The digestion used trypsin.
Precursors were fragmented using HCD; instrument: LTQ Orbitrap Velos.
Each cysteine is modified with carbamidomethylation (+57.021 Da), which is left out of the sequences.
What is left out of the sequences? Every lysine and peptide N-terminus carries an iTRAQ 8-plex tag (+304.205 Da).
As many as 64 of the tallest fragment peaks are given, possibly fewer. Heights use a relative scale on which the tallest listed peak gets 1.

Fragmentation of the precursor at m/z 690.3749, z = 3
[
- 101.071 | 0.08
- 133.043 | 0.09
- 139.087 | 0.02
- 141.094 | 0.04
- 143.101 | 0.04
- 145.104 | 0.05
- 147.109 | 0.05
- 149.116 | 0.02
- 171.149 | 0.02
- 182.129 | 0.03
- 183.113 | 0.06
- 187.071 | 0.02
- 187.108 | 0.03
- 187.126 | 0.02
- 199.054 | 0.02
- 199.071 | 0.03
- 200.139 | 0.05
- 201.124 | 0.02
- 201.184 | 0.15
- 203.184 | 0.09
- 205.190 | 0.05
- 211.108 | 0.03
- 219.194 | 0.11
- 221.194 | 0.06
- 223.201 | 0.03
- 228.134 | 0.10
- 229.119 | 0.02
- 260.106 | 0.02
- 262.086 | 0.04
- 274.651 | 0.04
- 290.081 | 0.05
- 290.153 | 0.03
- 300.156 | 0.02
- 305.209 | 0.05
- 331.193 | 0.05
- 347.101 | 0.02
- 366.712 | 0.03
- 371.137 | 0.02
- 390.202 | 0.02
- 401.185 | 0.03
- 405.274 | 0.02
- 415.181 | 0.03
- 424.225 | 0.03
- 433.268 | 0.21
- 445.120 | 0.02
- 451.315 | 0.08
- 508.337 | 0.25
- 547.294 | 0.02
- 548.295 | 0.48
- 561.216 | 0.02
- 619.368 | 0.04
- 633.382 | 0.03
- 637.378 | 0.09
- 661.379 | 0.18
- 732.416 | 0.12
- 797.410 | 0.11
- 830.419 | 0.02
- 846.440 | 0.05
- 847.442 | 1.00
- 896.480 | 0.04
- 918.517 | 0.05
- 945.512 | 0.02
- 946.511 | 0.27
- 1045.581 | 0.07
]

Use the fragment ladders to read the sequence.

The precursor sits at m/z 690.3749 with charge 3+, so the neutral mass is 2068.103 Da.

From a start of water plus a proton (19.018), the y ions read from the C-terminal end:
y1 451.315: +432.297 = K(+304.21)
y2 508.337: +57.022 = G
y3 637.378: +129.041 = E
y4 797.410: +160.032 = C(+57.02)
y5 896.480: +99.070 = V
From the final y ion to the whole peptide (MH+): 1172.63 = a gap (residues unknown)

b ions: N-terminus first, starting mass one proton (1.007):
b1 433.268: +432.261 = Q with the terminal +304.21
b2 548.295: +115.027 = D
b3 661.379: +113.084 = L/I
b4 732.416: +71.037 = A
b5 847.442: +115.026 = D
b6 946.511: +99.069 = V
b7 1045.581: +99.070 = V

Between the cleavages of b 1045.581 and y 896.480, by the precursor mass: 128.06 = Q

The matching peptide is QDLADVVQVCEGK; 2068.108 Da is its calculated mass. Telling L from I takes more than these masses.

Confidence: high, 99%
Annotated peaks:
451.315	y(1)+
508.337	y(2)+
637.378	y(3)+
797.410	y(4)+
896.480	y(5)+
433.268	b(1)+
548.295	b(2)+
661.379	b(3)+
732.416	b(4)+
847.442	b(5)+
946.511	b(6)+
1045.581	b(7)+
619.368	y(3)-H2O+
390.202	y(4)-H2O++
830.419	b(5)-NH3+
405.274	a(1)+
633.382	a(3)+
918.517	a(6)+
187.071	int. AD
200.139	int. VQ-CO
201.124	int. DL-CO
228.134	int. VQ
229.119	int. DL
260.106	int. VC
262.086	int. CE-CO
290.081	int. CE
300.156	int. DLA
347.101	int. CEG
415.181	int. DLAD
101.071	imm. Q
133.043	imm. C(cam)
305.209	cleaved tag